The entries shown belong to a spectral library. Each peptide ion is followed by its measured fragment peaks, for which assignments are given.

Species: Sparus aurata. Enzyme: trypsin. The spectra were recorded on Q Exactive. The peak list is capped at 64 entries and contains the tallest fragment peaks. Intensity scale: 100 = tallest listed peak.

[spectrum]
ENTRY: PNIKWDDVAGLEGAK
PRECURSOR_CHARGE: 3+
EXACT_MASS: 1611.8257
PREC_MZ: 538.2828
136.075/100
249.159/75
799.452/69
400.230/65
129.102/45 = y1-H2O
645.355/35 = y7
574.318/31 = y6
147.112/31 = y1
120.081/31
396.722/23
212.102/21 = b2
227.102/20
573.358/18
340.185/17
275.170/17 = y3
130.086/16 = y1-NH3
792.437/15
435.210/14 = b7²⁺
702.400/14
187.143/14
277.154/12
159.091/11 = W immonium
869.411/11 = b7
175.118/11
215.138/11
695.385/11
404.212/10 = y4
199.107/10
347.191/10
470.747/10
187.107/9
460.275/8
217.136/8
201.122/8 = y2-NH3
315.201/8
200.138/8 = y2-H2O
143.117/8
524.305/7
830.506/7
675.313/7
653.348/7
173.128/7
325.185/7 = b3
453.269/7
218.149/6 = y2
187.070/6
1160.552/6 = y11
197.128/6
604.338/6
199.180/6
130.065/6
171.112/6
240.133/6
167.081/6
517.295/6 = y5
245.131/5
288.082/5
299.060/5
859.448/5 = y9
386.201/5 = y4-H2O
243.133/5
183.149/5
301.057/5
258.144/5 = y3-NH3
Confidence in the match: confident